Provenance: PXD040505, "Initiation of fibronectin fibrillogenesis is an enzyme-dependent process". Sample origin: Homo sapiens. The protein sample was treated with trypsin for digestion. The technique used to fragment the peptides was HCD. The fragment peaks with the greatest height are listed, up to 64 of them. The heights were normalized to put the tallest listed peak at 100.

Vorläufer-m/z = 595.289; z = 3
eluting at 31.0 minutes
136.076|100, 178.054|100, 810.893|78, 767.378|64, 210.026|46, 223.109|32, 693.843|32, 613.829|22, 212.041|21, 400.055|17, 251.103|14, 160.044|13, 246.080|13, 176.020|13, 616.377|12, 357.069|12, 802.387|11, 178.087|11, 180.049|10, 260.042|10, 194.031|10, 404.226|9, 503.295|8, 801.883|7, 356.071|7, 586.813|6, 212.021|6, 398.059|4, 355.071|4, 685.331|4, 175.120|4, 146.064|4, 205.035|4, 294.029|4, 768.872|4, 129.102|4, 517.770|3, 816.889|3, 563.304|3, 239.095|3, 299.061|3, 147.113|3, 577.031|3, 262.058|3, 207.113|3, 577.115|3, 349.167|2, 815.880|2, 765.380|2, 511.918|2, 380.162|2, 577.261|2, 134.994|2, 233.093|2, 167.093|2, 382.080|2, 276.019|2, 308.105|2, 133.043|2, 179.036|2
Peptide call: YSFC[+57.0215]TDH[+57.0215]TVLVQTR
Chance of being right: 55%
Also possible: YSFC[+57.0215]TD[+57.0215]HTVLVQTR (20%); something unlisted (25%)
Peak labels (top candidate): 136.076: imm. Y; 810.893: y13^2+; 767.378: y12^2+; 223.109: a2; 693.843: y11^2+; 613.829: y10^2+; 251.103: b2; 616.377: y5; 802.387: y13-NH3^2+; 404.226: y3; 503.295: y4; 801.883: y13-H2O^2+; 685.331: y11-NH3^2+; 175.120: y1; 563.304: y9^2+; 511.918: y12^3+; 380.162: b3-H2O; 233.093: b2-H2O; 308.105: int. FC[+57.0215]; 133.043: imm. C(cam)